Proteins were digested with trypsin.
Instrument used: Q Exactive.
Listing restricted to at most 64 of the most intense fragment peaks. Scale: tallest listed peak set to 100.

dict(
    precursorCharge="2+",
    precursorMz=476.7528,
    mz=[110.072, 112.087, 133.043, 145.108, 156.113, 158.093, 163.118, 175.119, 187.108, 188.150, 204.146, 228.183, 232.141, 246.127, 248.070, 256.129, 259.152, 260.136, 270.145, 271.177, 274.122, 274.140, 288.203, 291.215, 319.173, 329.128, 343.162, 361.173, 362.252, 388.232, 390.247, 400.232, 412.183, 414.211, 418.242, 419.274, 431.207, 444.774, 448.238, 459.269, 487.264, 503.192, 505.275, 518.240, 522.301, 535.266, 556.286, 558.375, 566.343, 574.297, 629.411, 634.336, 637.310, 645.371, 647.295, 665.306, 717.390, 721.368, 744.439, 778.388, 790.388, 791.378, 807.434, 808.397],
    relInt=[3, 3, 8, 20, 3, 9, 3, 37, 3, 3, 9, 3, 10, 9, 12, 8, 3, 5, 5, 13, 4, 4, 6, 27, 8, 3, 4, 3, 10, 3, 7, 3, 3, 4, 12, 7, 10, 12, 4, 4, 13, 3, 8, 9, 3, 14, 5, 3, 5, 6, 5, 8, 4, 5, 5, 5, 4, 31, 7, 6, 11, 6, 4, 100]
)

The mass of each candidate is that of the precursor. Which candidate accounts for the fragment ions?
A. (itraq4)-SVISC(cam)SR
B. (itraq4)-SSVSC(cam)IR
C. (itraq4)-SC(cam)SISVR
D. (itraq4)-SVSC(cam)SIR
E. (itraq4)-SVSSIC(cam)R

Answer: B

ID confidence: high, 99%
Marked peaks: 175.119 [y1], 721.368 [y6], 145.108 [whole tag], 535.266 [y4], 487.264 [b4-H2O], 271.177 [y2-NH3], 418.242 [b3], 232.141 [b1], 431.207 [y3-NH3], 158.093 [y1-NH3], 204.146 [a1], 518.240 [y4-NH3], 505.275 [b4], 634.336 [y5], 319.173 [b2], 133.043 [immonium C(cam)], 256.129 [int. SVS-H2O], 390.247 [a3], 778.388 [b6], 288.203 [y2], 665.306 [b5], 647.295 [b5-H2O], 637.310 [a5], 448.238 [y3], 274.140 [int. SVS], 400.232 [b3-H2O], 112.087 [immonium R-NH3]